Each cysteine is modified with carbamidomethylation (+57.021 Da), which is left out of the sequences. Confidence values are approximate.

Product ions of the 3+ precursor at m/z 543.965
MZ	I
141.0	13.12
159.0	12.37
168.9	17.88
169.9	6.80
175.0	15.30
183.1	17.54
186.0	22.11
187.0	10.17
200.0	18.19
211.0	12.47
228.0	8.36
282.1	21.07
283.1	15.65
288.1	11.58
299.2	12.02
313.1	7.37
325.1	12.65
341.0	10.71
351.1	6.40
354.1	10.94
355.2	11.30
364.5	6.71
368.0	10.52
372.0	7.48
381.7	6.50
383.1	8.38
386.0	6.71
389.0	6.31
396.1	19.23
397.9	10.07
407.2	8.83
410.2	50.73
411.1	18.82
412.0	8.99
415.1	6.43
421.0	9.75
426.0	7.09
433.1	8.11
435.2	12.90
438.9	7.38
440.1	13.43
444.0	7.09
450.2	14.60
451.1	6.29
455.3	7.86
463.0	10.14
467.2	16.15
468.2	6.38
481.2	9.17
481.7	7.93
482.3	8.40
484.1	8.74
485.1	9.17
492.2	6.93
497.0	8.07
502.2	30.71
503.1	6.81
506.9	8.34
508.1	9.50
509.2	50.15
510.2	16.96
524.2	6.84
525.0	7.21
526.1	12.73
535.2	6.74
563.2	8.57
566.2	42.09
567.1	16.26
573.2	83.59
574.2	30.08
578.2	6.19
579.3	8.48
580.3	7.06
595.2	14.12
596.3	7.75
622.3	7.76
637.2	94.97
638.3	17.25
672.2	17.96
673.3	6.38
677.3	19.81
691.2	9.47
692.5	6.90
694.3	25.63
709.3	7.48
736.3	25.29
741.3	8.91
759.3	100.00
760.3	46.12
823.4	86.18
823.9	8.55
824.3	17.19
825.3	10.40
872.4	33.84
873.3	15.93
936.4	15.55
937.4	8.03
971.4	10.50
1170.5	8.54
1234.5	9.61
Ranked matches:
* ANPLAQVLSVAMM(+15.99)LR 95%
Bonds covered: 12 of 14 | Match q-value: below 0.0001 | Protein match: 3-isopropylmalate dehydrogenase (leuB, Q10WI3)
Labelled peaks: 637.2 y(5), 823.4 y(7), 573.2 y(10)-H2O²⁺, 509.2 y(9)-H2O²⁺, 566.2 y(4), 694.3 b(7), 736.3 y(6), 186.0 b(2), 396.1 b(4), 672.2 b(13)²⁺, 168.9 b(2)-NH3, 638.3 y(5) M+1, 567.1 y(4) M+1, 467.2 b(5), 936.4 y(8), 175.0 y(1), 450.2 b(5)-NH3, 595.2 b(6), 435.2 y(3), 288.1 y(2), 1234.5 y(11), 937.4 y(8) M+1, 438.9 b(9)-H2O²⁺, 468.2 b(5) M+1, 578.2 b(6)-NH3

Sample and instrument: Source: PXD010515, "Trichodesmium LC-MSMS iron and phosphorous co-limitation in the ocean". Taxonomy: Trichodesmium erythraeum IMS101. Recorded for this sample: strain: IMS101. The sample was digested using trypsin. MS used: Orbitrap Fusion. Expect fragment mass errors of up to 0.5 m/z.